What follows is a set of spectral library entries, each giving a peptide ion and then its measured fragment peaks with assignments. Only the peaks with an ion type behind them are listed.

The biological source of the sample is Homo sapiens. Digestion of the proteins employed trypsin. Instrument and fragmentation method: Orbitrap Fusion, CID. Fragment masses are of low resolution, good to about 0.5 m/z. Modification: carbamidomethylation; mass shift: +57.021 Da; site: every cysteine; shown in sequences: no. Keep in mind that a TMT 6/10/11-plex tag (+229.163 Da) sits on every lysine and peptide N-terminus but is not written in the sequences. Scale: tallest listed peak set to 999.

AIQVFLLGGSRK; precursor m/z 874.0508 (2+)
peak 376.22 I=184 = y1
peak 414.26 I=253 = b2
peak 542.31 I=447 = b3
peak 641.39 I=286 = b4
peak 733.43 I=435 = y5
peak 788.41 I=363 = b5
peak 846.54 I=394 = y6
peak 864.87 I=999 = precursor-H2O 2+
peak 901.58 I=388 = b6
peak 959.58 I=231 = y7
peak 1014.55 I=233 = b7
peak 1106.65 I=477 = y8
peak 1205.73 I=236 = y9
peak 1333.74 I=483 = y10
peak 1371.75 I=213 = b11
peak 1446.89 I=252 = y11
Reliability: 99%